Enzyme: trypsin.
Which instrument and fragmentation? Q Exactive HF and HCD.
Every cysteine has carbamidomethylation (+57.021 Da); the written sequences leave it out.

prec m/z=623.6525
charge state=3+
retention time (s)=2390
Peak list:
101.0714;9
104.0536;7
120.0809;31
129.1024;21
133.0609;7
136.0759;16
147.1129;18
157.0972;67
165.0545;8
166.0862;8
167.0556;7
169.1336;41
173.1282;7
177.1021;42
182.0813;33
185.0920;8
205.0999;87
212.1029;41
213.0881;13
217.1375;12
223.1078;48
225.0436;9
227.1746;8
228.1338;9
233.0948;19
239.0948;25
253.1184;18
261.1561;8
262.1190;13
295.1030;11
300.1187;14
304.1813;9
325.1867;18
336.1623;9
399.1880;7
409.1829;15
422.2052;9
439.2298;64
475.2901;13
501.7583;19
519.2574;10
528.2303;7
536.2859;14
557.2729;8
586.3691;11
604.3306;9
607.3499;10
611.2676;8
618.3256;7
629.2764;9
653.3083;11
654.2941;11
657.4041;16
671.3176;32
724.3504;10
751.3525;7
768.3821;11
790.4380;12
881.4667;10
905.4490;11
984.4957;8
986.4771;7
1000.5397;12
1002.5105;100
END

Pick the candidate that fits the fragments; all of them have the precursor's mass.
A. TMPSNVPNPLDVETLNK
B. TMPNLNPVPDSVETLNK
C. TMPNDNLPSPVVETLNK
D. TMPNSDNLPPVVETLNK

Option B. Matched b and y ions by option: 5 for A, 12 for B, 5 for C and 5 for D.

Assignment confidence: 0.99
What each peak is: 1002.5105 y9; 205.0999 a2; 439.2298 int. PNLN; 671.3176 b6; 129.1024 y1-H2O; 233.0948 b2; 501.7583 y9^2; 147.1129 y1; 325.1867 int. PNL; 536.2859 int. PNLNP; 300.1187 int. PDS; 475.2901 y4; 790.4380 y7; 768.3821 b7; 653.3083 b6-H2O; 654.2941 b6-NH3; 905.4490 y8; 604.3306 y5; 629.2764 int. PDSVET; 557.2729 b5; 984.4957 y9-H2O; 261.1561 y2; 104.0536 M immonium; 528.2303 int. PDSVE; 399.1880 int. VPDS; 751.3525 b7-NH3